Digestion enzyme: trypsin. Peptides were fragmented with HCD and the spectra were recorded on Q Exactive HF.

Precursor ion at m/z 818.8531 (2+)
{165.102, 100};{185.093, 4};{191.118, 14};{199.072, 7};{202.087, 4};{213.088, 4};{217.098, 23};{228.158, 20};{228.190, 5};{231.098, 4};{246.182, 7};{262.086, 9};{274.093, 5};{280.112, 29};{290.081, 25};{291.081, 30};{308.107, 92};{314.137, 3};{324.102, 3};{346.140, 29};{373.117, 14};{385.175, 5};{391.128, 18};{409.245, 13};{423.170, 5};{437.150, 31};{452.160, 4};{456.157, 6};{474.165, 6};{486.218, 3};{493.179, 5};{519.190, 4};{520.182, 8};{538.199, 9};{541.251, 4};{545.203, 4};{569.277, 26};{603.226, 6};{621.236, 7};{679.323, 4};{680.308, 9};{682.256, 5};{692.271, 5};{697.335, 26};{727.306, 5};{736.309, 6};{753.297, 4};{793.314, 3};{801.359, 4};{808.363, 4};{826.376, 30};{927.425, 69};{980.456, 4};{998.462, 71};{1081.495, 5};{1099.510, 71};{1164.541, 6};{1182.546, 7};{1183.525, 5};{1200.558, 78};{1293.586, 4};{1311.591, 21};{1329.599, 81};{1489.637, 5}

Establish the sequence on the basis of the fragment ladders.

Since the precursor at m/z 818.8531 has charge 2+, its neutral mass is 1635.692 Da.

Stepping through the y ions from the C-terminus, beginning from water plus a proton (19.018):
y2 246.182: +227.164 = possibly K + V
y3 409.245: +163.063 = Y
y4 569.277: +160.032 = C(+57.02)
y5 697.335: +128.058 = Q
y6 826.376: +129.041 = E
y7 927.425: +101.049 = T
y8 998.462: +71.037 = A
y9 1099.510: +101.048 = T
y10 1200.558: +101.048 = T
y11 1329.599: +129.041 = E
y12 1489.637: +160.038 = C(+57.02)
Final y -> MH+: 147.06 = F

Series: b; read from: N-terminus; start: a proton (1.007):
b2 308.107: +307.100 = possibly C(+57.02) + F
b3 437.150: +129.043 = E
b4 538.199: +101.049 = T

What the steps support is FC[+57.0215]ETTATEQC[+57.0215]Y[227.164]; they leave the rest open.

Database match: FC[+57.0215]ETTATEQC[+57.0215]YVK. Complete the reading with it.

- VK: calculated 227.163, observed 227.164
Whole peptide: calculated 1635.691 Da, measured 1635.692.

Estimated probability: 99%
Explained peaks:
246.182  y_2
409.245  y_3
569.277  y_4
697.335  y_5
826.376  y_6
927.425  y_7
998.462  y_8
1099.510  y_9
1200.558  y_10
1329.599  y_11
1489.637  y_12
308.107  b_2
437.150  b_3
538.199  b_4
680.308  y_5-NH3
808.363  y_6-H2O
980.456  y_8-H2O
1081.495  y_9-H2O
541.251  y_9-H2O^2+
1182.546  y_10-H2O
1183.525  y_10-NH3
1311.591  y_11-H2O
736.309  y_12-H2O^2+
520.182  b_4-H2O
621.236  b_5-H2O
692.271  b_6-H2O
793.314  b_7-H2O
280.112  a_2
213.088  int(ET-H2O)
231.098  int(ET)
262.086  int(C[+57.0215]E-CO)
290.081  int(C[+57.0215]E)
324.102  int(C[+57.0215]Y)
373.117  int(C[+57.0215]ET-H2O)
391.128  int(C[+57.0215]ET)
423.170  int(C[+57.0215]YV)
452.160  int(QC[+57.0215]Y)
519.190  int(TEQC[+57.0215])